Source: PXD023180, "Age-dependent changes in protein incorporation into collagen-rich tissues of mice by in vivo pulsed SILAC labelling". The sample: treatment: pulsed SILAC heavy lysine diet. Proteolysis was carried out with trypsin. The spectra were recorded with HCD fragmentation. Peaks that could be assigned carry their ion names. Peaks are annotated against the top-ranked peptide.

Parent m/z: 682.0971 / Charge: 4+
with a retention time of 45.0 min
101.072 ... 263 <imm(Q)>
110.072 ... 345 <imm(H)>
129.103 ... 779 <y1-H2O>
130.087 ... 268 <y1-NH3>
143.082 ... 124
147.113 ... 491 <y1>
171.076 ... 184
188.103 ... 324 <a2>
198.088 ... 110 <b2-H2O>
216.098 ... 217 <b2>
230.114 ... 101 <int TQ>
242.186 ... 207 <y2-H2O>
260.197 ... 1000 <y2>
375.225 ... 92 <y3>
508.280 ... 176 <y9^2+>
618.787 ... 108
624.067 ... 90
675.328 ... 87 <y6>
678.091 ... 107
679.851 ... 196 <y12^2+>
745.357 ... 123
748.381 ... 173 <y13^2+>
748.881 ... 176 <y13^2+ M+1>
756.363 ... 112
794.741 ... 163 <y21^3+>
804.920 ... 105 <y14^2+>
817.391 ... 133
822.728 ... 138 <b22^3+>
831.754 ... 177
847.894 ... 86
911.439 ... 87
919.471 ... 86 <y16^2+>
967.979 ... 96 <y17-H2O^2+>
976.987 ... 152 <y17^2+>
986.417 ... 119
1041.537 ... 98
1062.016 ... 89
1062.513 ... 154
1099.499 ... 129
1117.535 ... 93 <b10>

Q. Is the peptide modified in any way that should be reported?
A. Modifications to report: none.

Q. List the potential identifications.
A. NTQGMLKDTQLHLDDALRGQDDLK, 99%

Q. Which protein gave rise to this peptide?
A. Myosin-4 (Myh4, Q5SX39), residues 1649 to 1672.

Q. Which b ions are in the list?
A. b2, b10 and b22.